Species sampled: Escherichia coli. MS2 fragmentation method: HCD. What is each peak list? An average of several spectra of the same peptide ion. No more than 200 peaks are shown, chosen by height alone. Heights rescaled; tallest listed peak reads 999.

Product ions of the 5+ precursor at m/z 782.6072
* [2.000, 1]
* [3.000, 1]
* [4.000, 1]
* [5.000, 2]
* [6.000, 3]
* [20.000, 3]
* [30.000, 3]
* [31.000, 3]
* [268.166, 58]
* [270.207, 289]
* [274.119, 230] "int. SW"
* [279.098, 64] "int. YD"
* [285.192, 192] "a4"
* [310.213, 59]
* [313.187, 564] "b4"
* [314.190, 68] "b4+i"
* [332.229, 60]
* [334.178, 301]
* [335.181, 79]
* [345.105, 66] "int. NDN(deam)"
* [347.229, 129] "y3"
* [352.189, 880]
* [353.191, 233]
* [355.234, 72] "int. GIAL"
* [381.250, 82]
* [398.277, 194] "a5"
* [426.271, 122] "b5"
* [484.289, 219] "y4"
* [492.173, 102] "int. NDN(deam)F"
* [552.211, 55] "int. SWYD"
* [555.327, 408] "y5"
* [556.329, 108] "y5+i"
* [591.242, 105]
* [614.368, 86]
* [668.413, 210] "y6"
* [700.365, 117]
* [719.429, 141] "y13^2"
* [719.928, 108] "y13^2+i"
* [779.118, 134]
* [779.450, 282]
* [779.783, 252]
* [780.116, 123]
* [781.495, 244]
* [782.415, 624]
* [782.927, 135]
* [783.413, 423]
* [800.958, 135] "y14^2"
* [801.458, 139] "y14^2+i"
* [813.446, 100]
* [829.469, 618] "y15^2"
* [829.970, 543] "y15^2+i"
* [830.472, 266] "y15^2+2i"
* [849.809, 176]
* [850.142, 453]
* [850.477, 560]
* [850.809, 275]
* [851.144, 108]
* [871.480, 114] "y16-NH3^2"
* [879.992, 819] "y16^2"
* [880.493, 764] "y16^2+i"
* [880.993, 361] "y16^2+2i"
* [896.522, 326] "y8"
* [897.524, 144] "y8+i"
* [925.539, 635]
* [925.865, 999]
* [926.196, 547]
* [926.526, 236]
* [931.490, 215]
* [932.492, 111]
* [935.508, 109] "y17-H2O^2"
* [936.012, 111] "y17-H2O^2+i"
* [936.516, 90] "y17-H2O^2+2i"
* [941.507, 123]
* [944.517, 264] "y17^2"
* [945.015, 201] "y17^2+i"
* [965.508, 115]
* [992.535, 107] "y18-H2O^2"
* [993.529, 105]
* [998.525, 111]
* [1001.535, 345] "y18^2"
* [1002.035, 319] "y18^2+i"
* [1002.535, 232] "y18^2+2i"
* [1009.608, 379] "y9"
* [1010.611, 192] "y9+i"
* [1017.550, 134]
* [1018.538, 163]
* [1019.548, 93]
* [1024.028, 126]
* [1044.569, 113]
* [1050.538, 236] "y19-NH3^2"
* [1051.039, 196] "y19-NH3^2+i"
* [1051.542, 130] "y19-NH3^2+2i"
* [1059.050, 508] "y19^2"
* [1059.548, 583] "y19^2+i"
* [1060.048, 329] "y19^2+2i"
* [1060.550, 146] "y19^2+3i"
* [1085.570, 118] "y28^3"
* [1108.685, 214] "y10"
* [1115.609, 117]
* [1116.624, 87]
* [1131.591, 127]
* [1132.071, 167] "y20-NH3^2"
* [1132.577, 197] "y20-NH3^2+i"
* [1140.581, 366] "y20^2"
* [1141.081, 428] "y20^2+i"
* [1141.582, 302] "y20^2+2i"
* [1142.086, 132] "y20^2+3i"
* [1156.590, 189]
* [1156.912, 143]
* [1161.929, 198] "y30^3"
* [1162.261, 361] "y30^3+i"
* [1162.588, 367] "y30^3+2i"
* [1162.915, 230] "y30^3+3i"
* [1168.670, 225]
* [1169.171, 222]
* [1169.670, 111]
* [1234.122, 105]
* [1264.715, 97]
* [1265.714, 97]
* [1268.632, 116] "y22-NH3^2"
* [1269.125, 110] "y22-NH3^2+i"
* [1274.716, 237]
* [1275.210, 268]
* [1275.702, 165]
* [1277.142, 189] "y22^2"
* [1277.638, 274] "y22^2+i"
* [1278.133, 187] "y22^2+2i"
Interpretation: AGIALNDN(deam)FVKLVSWYDNETGYSNKVLDLIAHISK
Posterior probability: 0.50
Not ruled out: AGIALN(deam)DNFVKLVSWYDNETGYSNKVLDLIAHISK, probability 0.50
Too few site-determining ions to place the modification firmly.
Source protein: Glyceraldehyde-3-phosphate dehydrogenase A (gapA, P0A9B2)
Residues: 297-331
Species: Escherichia coli